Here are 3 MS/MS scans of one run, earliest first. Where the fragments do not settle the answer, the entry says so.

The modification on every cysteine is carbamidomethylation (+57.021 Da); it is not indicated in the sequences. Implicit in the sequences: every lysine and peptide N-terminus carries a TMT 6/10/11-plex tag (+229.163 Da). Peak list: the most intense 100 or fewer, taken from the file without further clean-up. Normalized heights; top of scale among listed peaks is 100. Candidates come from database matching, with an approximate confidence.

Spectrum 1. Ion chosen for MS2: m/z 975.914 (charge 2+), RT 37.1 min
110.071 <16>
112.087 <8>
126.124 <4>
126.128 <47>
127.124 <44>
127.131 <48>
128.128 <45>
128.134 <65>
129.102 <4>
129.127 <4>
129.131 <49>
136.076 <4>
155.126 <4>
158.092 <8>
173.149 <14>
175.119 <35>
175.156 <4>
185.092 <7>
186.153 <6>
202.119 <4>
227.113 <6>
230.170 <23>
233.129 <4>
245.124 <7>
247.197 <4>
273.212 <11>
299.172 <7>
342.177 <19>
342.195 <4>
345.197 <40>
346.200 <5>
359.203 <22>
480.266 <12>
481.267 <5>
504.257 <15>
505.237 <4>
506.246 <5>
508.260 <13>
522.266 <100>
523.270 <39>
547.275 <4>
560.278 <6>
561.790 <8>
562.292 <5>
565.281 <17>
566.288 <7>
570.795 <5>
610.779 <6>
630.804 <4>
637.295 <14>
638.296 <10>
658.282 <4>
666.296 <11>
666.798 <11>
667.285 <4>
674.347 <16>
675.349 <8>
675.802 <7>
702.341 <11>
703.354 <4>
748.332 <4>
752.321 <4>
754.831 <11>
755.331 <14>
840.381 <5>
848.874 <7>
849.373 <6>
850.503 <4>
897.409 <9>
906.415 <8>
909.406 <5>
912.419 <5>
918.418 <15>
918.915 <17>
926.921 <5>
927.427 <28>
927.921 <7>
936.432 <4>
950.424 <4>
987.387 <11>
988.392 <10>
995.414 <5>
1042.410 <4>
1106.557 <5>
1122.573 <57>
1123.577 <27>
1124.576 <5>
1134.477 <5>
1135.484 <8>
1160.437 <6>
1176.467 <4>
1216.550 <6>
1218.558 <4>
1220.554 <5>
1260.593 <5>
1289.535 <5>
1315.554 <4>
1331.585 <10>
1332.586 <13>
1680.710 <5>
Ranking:
#1 DYGHSS(+79.97)SRDDYPSR | 35%
#2 DYGHS(+79.97)SSRDDYPSR | 30%
#3 DYGHSSS(+79.97)RDDYPSR | 30%
Same sequence; the site is what is uncertain.
Neutral mass: 1949.813 Da
Annotation for the leading candidate:
y4 522.266
reporter ion 128.134
reporter ion 129.131
reporter ion 127.131
reporter ion 126.128
reporter ion 128.128
reporter ion 127.124
b1 345.197
y4 isotope 523.270
y1 175.119
intact tag 230.170
y3 359.203
y3-NH3 342.177
b3 565.281
H immonium 110.071
a4 674.347
y4-H2O 504.257
y5 637.295
y13-H3PO4++ isotope 755.331
b2 508.260
b10-H3PO4 isotope 1332.586
a2 480.266
b10-H3PO4++ 666.296
b4 702.341
b10-H3PO4++ isotope 666.798
y13-H3PO4++ 754.831
b10-H3PO4 1331.585
y5 isotope 638.296
a4 isotope 675.349
y1-NH3 158.092
R-NH3 immonium 112.087
b3 isotope 566.288
internal-PS 185.092
y2-NH3 245.124
b9-H3PO4 1216.550
precursor-H3PO4++ 926.921
b1 isotope 346.200
a2 isotope 481.267
y4-NH3 505.237
reporter ion 126.124
y6 752.321
Y immonium 136.076
reporter ion 129.127
b3-H2O 547.275

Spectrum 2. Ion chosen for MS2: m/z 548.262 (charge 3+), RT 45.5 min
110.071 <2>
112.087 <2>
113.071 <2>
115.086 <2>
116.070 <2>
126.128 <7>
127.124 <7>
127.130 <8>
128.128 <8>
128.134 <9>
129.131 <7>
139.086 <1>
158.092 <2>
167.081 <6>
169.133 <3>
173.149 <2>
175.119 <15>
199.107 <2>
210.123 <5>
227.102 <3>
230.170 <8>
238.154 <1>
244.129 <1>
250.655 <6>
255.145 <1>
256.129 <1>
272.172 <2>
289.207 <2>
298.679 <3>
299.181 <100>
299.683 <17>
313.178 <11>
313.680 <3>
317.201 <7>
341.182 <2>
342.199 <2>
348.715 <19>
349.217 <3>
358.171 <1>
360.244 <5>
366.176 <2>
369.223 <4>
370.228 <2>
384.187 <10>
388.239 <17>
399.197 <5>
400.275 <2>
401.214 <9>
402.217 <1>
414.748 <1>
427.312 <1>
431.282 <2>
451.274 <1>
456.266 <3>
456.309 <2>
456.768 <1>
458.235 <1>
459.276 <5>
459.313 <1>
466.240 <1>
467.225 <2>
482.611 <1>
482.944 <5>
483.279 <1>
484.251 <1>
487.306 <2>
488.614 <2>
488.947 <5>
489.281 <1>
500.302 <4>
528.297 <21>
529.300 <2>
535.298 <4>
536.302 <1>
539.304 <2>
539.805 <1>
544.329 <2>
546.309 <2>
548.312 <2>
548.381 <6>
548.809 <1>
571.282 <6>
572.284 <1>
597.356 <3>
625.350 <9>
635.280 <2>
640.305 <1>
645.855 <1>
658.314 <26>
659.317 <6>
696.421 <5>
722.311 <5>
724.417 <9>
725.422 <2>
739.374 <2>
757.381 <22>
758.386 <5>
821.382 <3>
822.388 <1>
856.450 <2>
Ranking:
#1 SAAS(+79.97)PVVSSM(+15.99)PER | 99%
Backbone bonds with an ion: 8 of 12
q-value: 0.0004
Neutral mass: 1641.764 Da
Annotation:
y6-CH4SO 658.314
y7-CH4SO 757.381
b4-H3PO4 528.297
b2 388.239
y1 175.119
y3-NH3 384.187
b5-H3PO4 625.350
y3 401.214
b6-H3PO4 724.417
reporter ion 128.134
reporter ion 128.128
reporter ion 127.130
intact tag 230.170
reporter ion 127.124
reporter ion 129.131
reporter ion 126.128
b1 317.201
y5-CH4SO 571.282
y6-CH4SO isotope 659.317
y7-CH4SO isotope 758.386
b3 459.276
y6 722.311
a2 360.244
y7 821.382
a3 431.282
R-NH3 immonium 112.087
b4-H3PO4 isotope 529.300
y1-NH3 158.092
y5 635.280
y8-CH4SO 856.450
a1 289.207
b6-H3PO4 isotope 725.422
y4-CH4SO 484.251
y7 isotope 822.388
y5-CH4SO isotope 572.284
y3 isotope 402.217

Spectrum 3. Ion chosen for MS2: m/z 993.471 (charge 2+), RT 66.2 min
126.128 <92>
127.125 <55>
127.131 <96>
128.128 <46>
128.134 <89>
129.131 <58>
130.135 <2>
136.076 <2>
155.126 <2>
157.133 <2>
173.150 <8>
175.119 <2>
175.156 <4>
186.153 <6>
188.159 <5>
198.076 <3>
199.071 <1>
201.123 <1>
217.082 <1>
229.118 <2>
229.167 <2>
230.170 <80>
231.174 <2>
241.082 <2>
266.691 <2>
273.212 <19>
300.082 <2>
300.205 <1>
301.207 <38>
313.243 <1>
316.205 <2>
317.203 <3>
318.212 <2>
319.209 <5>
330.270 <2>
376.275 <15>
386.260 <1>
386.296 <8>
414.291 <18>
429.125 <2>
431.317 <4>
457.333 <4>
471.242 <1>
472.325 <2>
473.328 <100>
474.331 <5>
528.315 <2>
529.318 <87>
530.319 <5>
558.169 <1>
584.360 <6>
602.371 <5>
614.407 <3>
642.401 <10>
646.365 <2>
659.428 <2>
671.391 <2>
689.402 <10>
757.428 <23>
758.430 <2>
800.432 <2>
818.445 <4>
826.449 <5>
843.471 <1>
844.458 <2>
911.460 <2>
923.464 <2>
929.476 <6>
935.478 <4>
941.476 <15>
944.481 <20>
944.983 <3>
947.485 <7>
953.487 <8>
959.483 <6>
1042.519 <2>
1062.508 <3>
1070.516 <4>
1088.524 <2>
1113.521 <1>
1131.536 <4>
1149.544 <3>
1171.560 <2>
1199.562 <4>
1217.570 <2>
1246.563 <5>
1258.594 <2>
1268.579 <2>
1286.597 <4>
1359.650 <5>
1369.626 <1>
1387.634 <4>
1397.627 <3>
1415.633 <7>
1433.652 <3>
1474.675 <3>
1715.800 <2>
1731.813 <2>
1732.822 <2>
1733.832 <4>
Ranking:
#1 ALDIDS(+79.97)DEESEPK | 99%
Backbone bonds with an ion: 12 of 12
Neutral mass: 1984.927 Da
Annotation:
y2 473.328
reporter ion 127.131
reporter ion 126.128
reporter ion 128.134
b3 529.318
intact tag 230.170
reporter ion 129.131
reporter ion 127.125
reporter ion 128.128
b1 301.207
b5 757.428
precursor-H3PO4++ 944.481
a1 273.212
b2 414.291
y1 376.275
b7-H3PO4 941.476
y4 689.402
b4 642.401
a2 386.296
y6 947.485
b11-H3PO4 1415.633
y3-H2O 584.360
y6-H2O 929.476
y9-H3PO4 1246.563
y3 602.371
b6-H3PO4 826.449
y10-H3PO4 1359.650
y2 isotope 474.331
b3 isotope 530.319
b8-H3PO4 1070.516
b10-H3PO4 1286.597
b9-H3PO4 1199.562
y5 818.445
y8-H3PO4 1131.536
a4 614.407
y7 1062.508
y11-H3PO4 1474.675
precursor-H3PO4++ isotope 944.983
y4-H2O 671.391
internal-LD 229.118
y5-H2O 800.432
intact tag isotope 231.174
reporter ion 130.135
b5 isotope 758.430
internal-LD-CO 201.123
internal-ES 217.082
internal-ES-H2O 199.071

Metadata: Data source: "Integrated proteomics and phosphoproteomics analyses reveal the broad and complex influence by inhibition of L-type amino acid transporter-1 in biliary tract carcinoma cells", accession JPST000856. Organism of origin: Homo sapiens. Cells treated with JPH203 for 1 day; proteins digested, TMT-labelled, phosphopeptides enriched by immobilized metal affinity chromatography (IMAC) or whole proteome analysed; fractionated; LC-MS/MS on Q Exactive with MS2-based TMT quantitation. The sample: strain: KKU-055; material: biliary tract cancer cells; extract: IMAC phosphopeptide enrichment. Proteolytic enzyme: trypsin. Recorded on Q Exactive.